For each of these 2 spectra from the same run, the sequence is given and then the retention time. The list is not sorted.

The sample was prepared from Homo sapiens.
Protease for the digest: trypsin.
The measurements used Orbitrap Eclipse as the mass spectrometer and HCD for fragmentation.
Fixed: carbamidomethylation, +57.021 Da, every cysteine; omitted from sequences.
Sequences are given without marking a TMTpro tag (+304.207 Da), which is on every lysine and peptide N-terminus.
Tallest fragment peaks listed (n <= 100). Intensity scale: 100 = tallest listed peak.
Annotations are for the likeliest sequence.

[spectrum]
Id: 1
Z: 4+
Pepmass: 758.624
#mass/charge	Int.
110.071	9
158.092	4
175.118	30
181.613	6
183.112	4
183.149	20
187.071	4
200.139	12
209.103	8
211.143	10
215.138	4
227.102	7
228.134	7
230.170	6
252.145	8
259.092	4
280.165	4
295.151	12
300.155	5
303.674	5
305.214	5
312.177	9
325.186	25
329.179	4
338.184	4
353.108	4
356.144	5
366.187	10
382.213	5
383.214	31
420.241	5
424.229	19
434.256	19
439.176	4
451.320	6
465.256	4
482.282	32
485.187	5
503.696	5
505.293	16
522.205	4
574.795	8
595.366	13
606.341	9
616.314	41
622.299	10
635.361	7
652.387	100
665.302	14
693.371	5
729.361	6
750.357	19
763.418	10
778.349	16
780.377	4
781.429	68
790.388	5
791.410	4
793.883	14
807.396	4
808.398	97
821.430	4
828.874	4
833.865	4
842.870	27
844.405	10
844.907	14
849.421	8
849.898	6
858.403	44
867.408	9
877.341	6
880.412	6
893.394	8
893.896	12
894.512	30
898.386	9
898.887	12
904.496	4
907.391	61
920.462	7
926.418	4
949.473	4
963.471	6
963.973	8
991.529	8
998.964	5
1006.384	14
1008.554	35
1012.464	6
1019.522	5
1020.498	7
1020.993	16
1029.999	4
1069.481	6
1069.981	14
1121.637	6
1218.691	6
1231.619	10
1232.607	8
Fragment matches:
y6+ 652.387
b5+ 808.398
y7+ 781.429
b13++ 907.391
b13-H3PO4++ 858.403
b9-H3PO4++ 616.314
y9+ 1008.554
y4+ 482.282
y3+ 383.214
y1+ 175.118
y8+ 894.512
b12++ 842.870
PLN internal 325.186
PL-CO internal 183.149
b1+ 434.256
b2+ 505.293
b11++ 778.349
y17++ isotope 1020.993
b12-H3PO4++ 793.883
b9++ 665.302
b16++ isotope 1069.981
y5+ 595.366
b13-H2O++ isotope 898.887
LN-CO internal 200.139
y2-NH3+ 295.151
y7-H2O+ 763.418
b9-H3PO4+ 1231.619
PL internal 211.143
y3-NH3+ 366.187
y2+ 312.177
b3+ 606.341
imm H 110.071
b13-H2O++ 898.386
y9-NH3+ 991.529
b15-H3PO4++ isotope 963.973
AH internal 209.103
b8++ 574.795
LN internal 228.134
PE internal 227.102
y17++ 1020.498
y6-NH3+ 635.361
b11-H3PO4++ 729.361
b16++ 1069.481
b15++ 1012.464
y11+ 1218.691
b15-H3PO4++ 963.471
y10+ 1121.637
b4+ 693.371
PEE internal 356.144
PEEE internal 485.187
whole tag 305.214
b5-H2O+ 790.388
LEG internal 300.155
y7-H2O++ 382.213
EG internal 187.071
y4-NH3+ 465.256
y1-NH3+ 158.092
EE internal 259.092
y20+++ 780.377
PSRT(+79.97) internal 522.205
b12-H2O++ 833.865
Potential peptides:
#1 EATSDPSRT(+79.97)PEEEPLNLEGLVAHR, probability 95%
Retention time: 63.8 min

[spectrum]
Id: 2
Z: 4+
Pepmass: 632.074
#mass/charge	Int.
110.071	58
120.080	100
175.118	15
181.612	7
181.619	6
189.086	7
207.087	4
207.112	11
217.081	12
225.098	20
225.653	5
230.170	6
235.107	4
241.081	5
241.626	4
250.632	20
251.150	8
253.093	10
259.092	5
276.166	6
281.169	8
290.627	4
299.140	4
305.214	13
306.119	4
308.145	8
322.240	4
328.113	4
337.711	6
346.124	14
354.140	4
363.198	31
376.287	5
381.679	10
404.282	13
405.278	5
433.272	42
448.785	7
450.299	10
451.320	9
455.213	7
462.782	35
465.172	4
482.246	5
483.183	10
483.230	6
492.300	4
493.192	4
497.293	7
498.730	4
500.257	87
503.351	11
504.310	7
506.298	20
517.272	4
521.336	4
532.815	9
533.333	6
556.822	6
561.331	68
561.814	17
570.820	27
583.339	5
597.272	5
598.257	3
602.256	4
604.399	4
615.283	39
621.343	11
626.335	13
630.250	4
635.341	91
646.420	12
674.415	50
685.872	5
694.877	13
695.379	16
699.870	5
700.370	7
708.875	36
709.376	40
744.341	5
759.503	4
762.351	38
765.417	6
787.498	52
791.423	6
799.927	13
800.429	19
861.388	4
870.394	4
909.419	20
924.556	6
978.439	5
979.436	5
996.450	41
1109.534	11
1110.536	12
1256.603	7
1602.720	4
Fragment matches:
imm F 120.080
b8++ 635.341
y4+ 500.257
b2+ 561.331
imm H 110.071
b4+ 787.498
b3+ 674.415
b1+ 433.272
y8+ 996.450
b9++ isotope 709.376
y5+ 615.283
y6+ 762.351
b9++ 708.875
b5++ 462.782
y3+ 363.198
b7++ 570.820
y4++ 250.632
y7+ 909.419
HS internal 225.098
b6++ 506.298
b11-H2O++ isotope 800.429
b7-H2O++ 561.814
y1+ 175.118
SEE internal 346.124
b11-H2O++ 799.927
b8-H2O++ 626.335
whole tag 305.214
SE internal 217.081
a3+ 646.420
y9+ isotope 1110.536
y9+ 1109.534
SF-CO internal 207.112
HSEE internal 483.183
y6++ 381.679
DH internal 253.093
y5++ 308.145
LH internal 251.150
b9-H2O++ isotope 700.370
b6-H2O++ 497.293
y10+ 1256.603
y7++ 455.213
ST internal 189.086
y2+ 276.166
y4-NH3+ 483.230
a2+ 533.333
b10++ 765.417
b5+ 924.556
EE internal 259.092
y4-H2O+ 482.246
y8-H2O+ isotope 979.436
y8-H2O+ 978.439
b9-H2O++ 699.870
y5-H2O+ 597.272
y6-H2O+ 744.341
EE-H2O internal 241.081
a1+ 405.278
a4+ 759.503
y4-H2O++ 241.626
SF internal 235.107
y14-NH3++ 861.388
HS-H2O internal 207.087
HSE internal 354.140
SEE-H2O internal 328.113
y8++ 498.730
y5-H2O++ 299.140
SEEF internal 493.192
y5-NH3+ 598.257
Potential peptides:
#1 QQILHSEEFLSFFDHSTR, probability 99%
Retention time: 88.5 min